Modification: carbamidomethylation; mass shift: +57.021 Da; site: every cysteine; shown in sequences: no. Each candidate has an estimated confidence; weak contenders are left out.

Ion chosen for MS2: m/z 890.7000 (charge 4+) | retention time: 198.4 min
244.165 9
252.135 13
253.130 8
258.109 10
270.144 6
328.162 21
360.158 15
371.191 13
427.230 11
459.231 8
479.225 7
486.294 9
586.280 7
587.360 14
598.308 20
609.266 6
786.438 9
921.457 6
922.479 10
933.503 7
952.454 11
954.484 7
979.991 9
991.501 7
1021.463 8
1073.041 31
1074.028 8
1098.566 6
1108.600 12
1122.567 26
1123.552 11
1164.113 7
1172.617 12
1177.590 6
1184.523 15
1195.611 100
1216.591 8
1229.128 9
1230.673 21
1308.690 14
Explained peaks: {"y2 +PK": 244.165, "y5 +PVF": 587.360, "y7++ +EH": 427.230, "y10 +SGT": 1098.566, "y11 +P": 1195.611, "y11++": 598.308, "y12 +I": 1308.690, "b3 +VME": 360.158, "b4 +V": 459.231, "b9": 1021.463, "b10 +Y": 1184.523, "y11-H2O": 1177.590, "internal PAT-H2O": 252.135, "internal GAE": 258.109, "internal PAT": 270.144, "internal GAEI": 371.191, "internal PSGTEH": 609.266}
Candidate: VMEVTFQGEYPATLVSQGAEIIPSGTEHPVFPK via the M+1 peak, probability 0.80; VMEVTFQGEYPATLVSQ[+0.9840]GAEIIPSGTEHPVFPK, probability 0.05
A deamidated peptide is hard to tell from a heavier isotope of the unmodified one.
Protein: FMR1-interacting protein NUFIP2 (NUFIP2, Q7Z417) | Residues: 531-563

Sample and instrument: Sample: Homo sapiens. The sample: strain: OVISE; material: cultured cells; genotype: ARID1A mutant with tet-inducible wild-type ARID1A; treatment: vehicle (DMSO); time: 96 h; medium: RPMI 1640 with 10% fetal calf serum. Proteolytic enzyme: trypsin. Precursor fragmentation: HCD.